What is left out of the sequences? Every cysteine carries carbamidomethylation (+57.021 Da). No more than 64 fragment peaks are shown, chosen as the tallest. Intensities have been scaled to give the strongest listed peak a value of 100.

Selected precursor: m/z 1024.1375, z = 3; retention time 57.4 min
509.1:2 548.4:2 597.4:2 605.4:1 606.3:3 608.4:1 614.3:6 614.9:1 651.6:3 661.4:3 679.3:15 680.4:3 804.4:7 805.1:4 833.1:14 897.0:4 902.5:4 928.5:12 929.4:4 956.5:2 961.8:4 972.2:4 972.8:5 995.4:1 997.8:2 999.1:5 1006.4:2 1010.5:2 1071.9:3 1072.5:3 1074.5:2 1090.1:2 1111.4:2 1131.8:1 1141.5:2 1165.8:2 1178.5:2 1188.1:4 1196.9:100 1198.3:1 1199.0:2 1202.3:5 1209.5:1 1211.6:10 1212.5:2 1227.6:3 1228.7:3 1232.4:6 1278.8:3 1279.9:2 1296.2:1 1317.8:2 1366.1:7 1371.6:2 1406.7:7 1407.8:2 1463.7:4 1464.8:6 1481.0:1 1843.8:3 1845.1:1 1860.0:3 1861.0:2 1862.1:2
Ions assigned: 614.3 y(6) | 928.5 y(10) | 1211.6 y(13) +PGE | 606.3 y(13)(2+) | 804.4 y(17)(2+) | 833.1 y(18)(2+) +G | 897.0 y(19)(2+) +Q | 1196.9 y(25)(2+) | 679.3 b(8) | 1074.5 b(12) | 1406.7 b(15) +GFQ | 1463.7 b(16) +G | 1860.0 b(20) | 1071.9 b(23)(2+) +PGE | 1371.6 b(30)(2+) | 661.4 b(8)-18 | 680.4 b(8) M+1 | 929.4 y(10) M+1 | 1212.5 y(13) M+1 | 1407.8 b(15) M+1 | 1861.0 b(20) M+1
Matches:
1) GLP(ox)GPP(ox)GAP(ox)GPQGFQGPP(ox)GEPGEP(ox)GGSGPMGPR | very weak

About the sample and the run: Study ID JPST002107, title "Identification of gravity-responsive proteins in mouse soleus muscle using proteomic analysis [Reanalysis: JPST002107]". Taxon: Mus musculus. Conditions of this sample: strain: C57BL/6J; material: soleus muscle; treatment: hypergravity. The protease here was trypsin. Measured on LTQ Orbitrap Elite. Fragment masses are of low resolution, good to about 0.5 m/z.